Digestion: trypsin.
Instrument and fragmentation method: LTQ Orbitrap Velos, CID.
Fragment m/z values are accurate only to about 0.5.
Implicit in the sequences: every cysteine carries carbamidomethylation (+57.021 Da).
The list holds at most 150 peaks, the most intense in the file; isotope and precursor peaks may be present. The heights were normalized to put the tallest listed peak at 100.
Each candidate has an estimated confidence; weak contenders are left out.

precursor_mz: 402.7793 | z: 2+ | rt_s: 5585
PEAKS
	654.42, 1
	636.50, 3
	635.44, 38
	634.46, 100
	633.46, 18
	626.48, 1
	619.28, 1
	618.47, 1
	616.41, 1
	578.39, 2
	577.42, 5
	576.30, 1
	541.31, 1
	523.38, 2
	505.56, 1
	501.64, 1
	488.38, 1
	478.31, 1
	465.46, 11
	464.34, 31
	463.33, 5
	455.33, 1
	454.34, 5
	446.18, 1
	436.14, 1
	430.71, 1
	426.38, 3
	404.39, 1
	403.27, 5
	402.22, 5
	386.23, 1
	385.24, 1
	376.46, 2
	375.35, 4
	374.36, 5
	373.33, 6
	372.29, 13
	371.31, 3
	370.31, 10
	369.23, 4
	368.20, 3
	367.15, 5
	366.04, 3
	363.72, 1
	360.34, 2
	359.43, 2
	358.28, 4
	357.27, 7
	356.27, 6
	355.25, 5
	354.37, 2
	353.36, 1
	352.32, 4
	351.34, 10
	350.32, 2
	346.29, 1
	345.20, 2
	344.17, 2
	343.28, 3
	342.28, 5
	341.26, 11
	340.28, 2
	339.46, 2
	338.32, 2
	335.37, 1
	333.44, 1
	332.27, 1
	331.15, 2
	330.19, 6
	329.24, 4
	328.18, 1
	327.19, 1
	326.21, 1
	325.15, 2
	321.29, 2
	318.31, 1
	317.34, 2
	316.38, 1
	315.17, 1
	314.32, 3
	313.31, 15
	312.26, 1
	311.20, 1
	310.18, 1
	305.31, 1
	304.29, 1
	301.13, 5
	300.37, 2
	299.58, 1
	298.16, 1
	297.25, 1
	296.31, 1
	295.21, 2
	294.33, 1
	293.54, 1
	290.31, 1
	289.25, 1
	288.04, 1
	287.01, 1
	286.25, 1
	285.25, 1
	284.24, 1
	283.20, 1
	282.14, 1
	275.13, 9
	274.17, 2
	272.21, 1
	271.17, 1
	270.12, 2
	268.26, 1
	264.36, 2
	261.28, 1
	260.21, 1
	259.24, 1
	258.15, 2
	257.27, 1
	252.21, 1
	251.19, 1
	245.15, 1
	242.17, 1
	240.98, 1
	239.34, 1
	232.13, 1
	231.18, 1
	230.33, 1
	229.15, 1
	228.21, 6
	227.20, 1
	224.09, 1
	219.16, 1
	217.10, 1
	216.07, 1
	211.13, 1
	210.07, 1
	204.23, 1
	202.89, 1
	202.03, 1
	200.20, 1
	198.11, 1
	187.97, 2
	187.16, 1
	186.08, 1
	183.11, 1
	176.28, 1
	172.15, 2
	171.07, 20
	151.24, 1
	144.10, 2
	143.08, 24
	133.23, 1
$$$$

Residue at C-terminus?
Lysine (K)

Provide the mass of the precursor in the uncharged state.
Take the m/z, subtract 1.00728, multiply what remains by 2, and you get 803.544 Da.

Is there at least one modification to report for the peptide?
Yes, namely a SILAC label on K8.

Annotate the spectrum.
634.46 (y6+); 635.44 (y6+ iso1); 464.34 (y4+); 143.08 (a2+); 171.07 (b2+); 465.46 (y4+ iso1); 341.26 (b4+); 351.34 (y3+); 228.21 (b3+); 454.34 (b5+); 577.42 (y5+); 426.38 (a5+); 578.39 (y5+ iso1); 523.38 (b6-H2O+); 264.36 (y2+); 455.33 (b5+ iso1)

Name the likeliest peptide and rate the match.
GLGILSLK(+4)
Confidence in the match: almost certain

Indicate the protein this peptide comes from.
Stalled ribosome sensor GCN1 (GCN1, Q92616), residues 1407 to 1414.

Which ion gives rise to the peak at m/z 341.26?
For m/z 341.26, the assignment is b4+: the first 4 residues (GLGI), charge 1+.